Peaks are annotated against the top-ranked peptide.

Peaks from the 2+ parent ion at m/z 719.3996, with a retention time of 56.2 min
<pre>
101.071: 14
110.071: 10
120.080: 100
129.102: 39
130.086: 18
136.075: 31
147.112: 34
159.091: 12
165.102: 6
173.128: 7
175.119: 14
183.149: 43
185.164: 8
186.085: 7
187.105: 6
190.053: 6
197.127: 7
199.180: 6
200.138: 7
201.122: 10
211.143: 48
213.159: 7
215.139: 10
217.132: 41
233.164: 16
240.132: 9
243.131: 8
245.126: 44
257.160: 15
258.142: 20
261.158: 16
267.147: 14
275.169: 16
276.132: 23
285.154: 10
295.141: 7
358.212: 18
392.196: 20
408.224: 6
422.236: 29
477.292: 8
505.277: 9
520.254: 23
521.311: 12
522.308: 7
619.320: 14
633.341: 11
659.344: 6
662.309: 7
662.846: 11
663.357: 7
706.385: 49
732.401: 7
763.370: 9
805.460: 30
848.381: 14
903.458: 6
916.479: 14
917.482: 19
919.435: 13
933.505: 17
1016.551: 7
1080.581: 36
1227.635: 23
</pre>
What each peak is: {"147.112": "y1", "275.169": "y2", "422.236": "y3", "521.311": "y4", "706.385": "y6", "805.460": "y7", "933.505": "y8", "1080.581": "y9", "1227.635": "y10", "662.846": "y11^2", "211.143": "b2", "358.212": "b3", "505.277": "b4", "633.341": "b5", "732.401": "b6", "917.482": "b8", "1016.551": "b9", "129.102": "y1-H2O", "130.086": "y1-NH3", "257.160": "y2-H2O", "258.142": "y2-NH3", "916.479": "y8-NH3", "183.149": "a2", "186.085": "internal GQ", "217.132": "internal PF-CO", "245.126": "internal PF", "267.147": "internal FF-CO", "276.132": "internal FQ", "285.154": "internal QVG", "295.141": "internal FF", "392.196": "internal PFF", "520.254": "internal PFFQ", "619.320": "internal PFFQV", "101.071": "imm Q", "120.080": "imm F"}
Assignment: LPFFQVGQVFQK (0.99)
Modifications: none
Precursor error: +2.1 ppm
Observed mass: 1436.785 Da

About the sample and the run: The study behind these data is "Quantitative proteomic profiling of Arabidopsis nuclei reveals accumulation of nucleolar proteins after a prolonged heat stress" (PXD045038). The sample originates from Arabidopsis thaliana. The sample: strain: Col-0; material: seedling nuclei; time: 15-day-old seedlings; medium: MS medium with 1% sucrose; extract: nuclear protein extract. Cleaved with trypsin. What were the spectra measured on? Q Exactive Plus.